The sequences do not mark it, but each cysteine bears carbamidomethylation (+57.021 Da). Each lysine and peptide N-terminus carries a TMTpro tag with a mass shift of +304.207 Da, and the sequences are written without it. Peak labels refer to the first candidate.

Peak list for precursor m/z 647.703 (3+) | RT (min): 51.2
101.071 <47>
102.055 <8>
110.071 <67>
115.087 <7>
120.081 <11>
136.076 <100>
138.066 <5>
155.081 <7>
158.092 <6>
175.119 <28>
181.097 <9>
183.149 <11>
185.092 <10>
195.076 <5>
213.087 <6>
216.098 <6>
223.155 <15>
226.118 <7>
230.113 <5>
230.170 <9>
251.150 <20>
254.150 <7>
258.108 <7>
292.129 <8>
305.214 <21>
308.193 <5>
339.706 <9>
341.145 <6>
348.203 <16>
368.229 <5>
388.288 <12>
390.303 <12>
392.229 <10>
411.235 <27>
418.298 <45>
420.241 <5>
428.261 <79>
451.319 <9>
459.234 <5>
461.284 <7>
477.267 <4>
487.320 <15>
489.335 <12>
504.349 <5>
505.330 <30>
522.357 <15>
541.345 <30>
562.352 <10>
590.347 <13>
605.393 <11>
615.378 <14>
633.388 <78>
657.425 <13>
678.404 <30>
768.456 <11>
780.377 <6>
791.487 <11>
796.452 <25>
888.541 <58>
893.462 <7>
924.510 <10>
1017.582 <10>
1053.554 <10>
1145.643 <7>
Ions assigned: 175.119 = y1, 428.261 = y4, 541.345 = y5, 678.404 = y6, 339.706 = y6++, 791.487 = y7, 888.541 = y8, 1017.582 = y9, 1145.643 = y10, 418.298 = b1, 505.330 = b2, 633.388 = b3, 796.452 = b4, 924.510 = b5, 1053.554 = b6, 158.092 = y1-NH3, 411.235 = y4-NH3, 487.320 = b2-H2O, 615.378 = b3-H2O, 390.303 = a1, 605.393 = a3, 768.456 = a4, 155.081 = internal PG, 216.098 = internal SQ, 223.155 = internal LH-CO, 230.113 = internal QE-CO, 251.150 = internal LH, 254.150 = internal PGV, 258.108 = internal QE, 292.129 = internal QY, 348.203 = internal PLH, 461.284 = internal PLHL, 101.071 = Imm-Q, 102.055 = Imm-E, 110.071 = Imm-H, 136.076 = Imm-Y, 305.214 = whole tag
Potential peptides: {"LSQYQEPLHLPGVR": "99%"}
Modified residues: only the fixed ones
Matched intensity: 80%
Bonds covered: 11 of 13
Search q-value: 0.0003

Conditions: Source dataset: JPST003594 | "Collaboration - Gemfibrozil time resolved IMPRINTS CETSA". Origin (species): Homo sapiens. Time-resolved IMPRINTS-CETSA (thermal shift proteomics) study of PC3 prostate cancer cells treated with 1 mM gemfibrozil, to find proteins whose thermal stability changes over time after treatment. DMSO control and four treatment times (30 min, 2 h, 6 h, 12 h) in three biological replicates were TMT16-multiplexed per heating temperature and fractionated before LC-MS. The sample: strain: PC3; fraction: 12. Proteins were digested with trypsin. MS/MS on Q Exactive, fragmentation by HCD.